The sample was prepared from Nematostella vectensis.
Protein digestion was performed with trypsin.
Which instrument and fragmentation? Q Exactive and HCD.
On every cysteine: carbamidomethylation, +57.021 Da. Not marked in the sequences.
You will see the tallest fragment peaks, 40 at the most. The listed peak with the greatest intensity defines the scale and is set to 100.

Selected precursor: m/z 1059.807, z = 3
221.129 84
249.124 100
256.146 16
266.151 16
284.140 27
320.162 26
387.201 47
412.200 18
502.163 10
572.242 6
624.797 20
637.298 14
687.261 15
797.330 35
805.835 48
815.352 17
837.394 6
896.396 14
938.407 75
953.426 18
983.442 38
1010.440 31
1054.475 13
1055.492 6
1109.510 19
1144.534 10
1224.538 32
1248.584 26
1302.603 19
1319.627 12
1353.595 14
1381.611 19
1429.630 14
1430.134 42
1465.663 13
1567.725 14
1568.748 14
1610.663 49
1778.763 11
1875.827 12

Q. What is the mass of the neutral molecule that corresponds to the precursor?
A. The calculation (m/z − 1.00728) × 3 returns 3176.399 Da.

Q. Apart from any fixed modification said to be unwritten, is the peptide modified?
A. No, there is none to report.

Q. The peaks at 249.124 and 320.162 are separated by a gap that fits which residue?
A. Observed difference: 71.038. Matching residue: alanine (A). Residue mass: 71.037.

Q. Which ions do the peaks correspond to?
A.
387.201	y3 +PDR
637.298	y5 +SY
797.330	y6 +C
896.396	y7 +V
1010.440	y8 +N
1109.510	y9 +V
1224.538	y10 +D
1610.663	y13 +PCE
805.835	y13++
1778.763	y15 +PA
1875.827	y16 +P
938.407	y16++
1429.630	y24++
953.426	y24+++
249.124	b2 +TF
320.162	b3 +A
1302.603	b11
221.129	a2
256.146	int PW-CO
266.151	int PAP
284.140	int PW
412.200	int PWQ
502.163	int PCED
687.261	int PWQCD
815.352	int PWQCDK
1430.134	y24++ 13C

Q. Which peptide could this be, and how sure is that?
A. TFAPWQCDKPAPPAPCEDVNVCSYPDR
Assignment confidence: secure, 99%